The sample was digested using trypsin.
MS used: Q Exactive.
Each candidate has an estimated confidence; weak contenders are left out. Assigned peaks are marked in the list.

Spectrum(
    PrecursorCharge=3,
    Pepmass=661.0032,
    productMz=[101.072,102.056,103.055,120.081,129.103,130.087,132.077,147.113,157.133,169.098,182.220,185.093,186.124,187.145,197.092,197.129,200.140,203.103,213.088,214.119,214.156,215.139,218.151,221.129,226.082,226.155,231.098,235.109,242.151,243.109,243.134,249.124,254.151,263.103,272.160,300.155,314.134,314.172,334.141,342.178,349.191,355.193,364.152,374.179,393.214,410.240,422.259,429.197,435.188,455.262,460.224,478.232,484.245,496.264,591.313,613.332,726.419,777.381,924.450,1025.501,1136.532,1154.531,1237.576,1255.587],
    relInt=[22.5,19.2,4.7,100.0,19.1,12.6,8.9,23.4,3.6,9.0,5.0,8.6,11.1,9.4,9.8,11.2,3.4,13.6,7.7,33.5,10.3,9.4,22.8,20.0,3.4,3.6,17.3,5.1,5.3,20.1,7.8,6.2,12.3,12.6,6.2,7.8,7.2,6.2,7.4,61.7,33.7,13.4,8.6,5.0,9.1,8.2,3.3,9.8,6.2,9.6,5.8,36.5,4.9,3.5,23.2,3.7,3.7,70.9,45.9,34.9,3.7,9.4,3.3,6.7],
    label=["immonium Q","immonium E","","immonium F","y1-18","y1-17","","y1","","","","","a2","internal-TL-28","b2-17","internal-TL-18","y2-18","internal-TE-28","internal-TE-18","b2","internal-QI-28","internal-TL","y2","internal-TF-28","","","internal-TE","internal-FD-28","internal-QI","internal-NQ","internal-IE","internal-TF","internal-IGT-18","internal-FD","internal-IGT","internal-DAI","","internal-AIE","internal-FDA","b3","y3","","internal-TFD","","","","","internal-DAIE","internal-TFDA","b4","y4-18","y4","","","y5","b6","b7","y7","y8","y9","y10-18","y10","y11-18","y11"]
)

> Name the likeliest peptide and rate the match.
VNQIGTLTETFDAIEMAK (secure, 99%)